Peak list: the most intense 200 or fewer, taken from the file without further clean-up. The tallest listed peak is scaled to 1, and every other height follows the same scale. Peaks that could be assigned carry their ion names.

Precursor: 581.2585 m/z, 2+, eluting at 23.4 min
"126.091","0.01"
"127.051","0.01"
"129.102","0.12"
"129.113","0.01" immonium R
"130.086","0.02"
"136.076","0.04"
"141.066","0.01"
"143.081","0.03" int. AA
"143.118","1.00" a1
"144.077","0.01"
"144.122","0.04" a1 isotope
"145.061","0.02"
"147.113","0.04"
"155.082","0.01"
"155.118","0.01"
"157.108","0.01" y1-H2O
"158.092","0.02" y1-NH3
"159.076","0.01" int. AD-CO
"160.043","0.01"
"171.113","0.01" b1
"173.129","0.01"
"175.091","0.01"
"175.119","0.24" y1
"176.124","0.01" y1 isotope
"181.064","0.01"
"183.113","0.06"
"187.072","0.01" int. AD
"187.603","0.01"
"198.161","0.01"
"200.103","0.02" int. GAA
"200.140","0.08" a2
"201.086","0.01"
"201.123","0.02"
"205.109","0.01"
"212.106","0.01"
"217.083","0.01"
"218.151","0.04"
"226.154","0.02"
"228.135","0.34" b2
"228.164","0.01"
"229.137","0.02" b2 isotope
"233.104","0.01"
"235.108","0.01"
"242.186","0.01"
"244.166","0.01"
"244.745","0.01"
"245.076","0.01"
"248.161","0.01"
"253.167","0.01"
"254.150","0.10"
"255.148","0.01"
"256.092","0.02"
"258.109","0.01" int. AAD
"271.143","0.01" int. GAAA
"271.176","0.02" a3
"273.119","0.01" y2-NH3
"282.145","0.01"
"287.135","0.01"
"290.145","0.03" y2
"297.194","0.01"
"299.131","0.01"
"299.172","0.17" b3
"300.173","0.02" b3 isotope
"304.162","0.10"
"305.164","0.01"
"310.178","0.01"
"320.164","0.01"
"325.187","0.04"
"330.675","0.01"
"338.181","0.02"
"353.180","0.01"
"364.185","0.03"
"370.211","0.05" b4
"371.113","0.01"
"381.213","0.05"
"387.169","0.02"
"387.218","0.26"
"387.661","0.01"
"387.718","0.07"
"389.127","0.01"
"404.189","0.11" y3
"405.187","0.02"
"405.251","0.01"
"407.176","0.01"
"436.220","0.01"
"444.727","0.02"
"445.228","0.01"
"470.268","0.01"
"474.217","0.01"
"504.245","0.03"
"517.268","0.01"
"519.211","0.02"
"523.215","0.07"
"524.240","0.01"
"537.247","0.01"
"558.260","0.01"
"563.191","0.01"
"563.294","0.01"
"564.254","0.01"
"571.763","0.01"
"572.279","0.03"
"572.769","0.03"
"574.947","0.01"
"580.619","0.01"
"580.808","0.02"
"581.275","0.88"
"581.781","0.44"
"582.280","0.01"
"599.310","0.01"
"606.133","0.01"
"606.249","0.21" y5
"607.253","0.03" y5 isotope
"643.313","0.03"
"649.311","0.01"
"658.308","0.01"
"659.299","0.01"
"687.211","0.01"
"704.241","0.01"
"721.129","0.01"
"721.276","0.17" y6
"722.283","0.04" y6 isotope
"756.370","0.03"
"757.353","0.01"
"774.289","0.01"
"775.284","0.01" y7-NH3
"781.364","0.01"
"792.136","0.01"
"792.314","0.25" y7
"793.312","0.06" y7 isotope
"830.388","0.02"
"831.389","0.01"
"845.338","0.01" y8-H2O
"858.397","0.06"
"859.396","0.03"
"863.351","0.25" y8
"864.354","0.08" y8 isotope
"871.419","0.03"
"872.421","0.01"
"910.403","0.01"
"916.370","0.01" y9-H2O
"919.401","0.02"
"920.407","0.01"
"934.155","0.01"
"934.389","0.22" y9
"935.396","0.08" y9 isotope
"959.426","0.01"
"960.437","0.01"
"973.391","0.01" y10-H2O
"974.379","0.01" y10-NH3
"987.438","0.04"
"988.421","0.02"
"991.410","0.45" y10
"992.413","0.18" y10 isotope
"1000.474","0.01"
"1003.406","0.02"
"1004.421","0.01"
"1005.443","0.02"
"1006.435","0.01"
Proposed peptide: [Carbamidomethyl]-LGAAADSDNDR [good]
Modifications: carbamidomethylation on the N-terminus
Formula: C44H72N16O21
Calculated monoisotopic mass: 1160.5058 Da
Cleavages seen: 9 of 10
Source protein: Hemolymph protein (Q05432)
Residues: 125-135
Organism: Bombyx mori
Order not shown by the fragments: S7-D8

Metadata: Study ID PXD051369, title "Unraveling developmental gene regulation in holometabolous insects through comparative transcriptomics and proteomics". Organism(s): Bombyx mori. Digested with trypsin. Note that the data were acquired on Orbitrap Exploris 480 with HCD fragmentation.